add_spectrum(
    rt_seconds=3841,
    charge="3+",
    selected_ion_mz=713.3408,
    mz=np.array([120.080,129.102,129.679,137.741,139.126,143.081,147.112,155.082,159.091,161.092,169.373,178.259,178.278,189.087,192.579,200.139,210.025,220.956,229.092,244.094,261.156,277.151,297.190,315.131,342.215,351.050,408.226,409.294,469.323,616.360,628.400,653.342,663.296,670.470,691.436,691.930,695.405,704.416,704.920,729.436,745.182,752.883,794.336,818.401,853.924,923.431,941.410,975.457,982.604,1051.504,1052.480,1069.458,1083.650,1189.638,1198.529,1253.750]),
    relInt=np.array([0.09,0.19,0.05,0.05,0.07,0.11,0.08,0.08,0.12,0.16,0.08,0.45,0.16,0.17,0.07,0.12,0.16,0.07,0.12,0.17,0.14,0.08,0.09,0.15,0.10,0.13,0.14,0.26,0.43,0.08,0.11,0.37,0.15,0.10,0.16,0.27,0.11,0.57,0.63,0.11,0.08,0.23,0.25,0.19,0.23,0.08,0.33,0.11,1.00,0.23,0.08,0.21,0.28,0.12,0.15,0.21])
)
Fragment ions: 147.112 (y1); 261.156 (y2); 729.436 (y6); 1189.638 (y10); 752.883 (y12^2); 818.401 (y13^2); 853.924 (y14^2); 975.457 (y16^2); 189.087 (b2); 129.102 (y1-18); 161.092 (a2); 159.091 (immonium W)
Match: STNEAMEWMNSKLNLQNK - good
PTMs: none
Formula: C89H144N26O31S2
Calculated mass: 2136.9932 Da
Bond coverage: 8 of 17
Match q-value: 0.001
From protein: Heat shock 70 kDa protein 4 (Hspa4, Q61316)
Position in protein: 738-755
Protein's organism: Mus musculus
Observed mass: 2137.001 Da

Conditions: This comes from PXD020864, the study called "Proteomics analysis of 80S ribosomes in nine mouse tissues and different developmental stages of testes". Material from Mus musculus was analysed. Sample details: material: brain; time: adult; extract: 80S ribosome (monosome) proteins. Protein digestion was performed with trypsin. Acquisition: HCD on Orbitrap Fusion Lumos.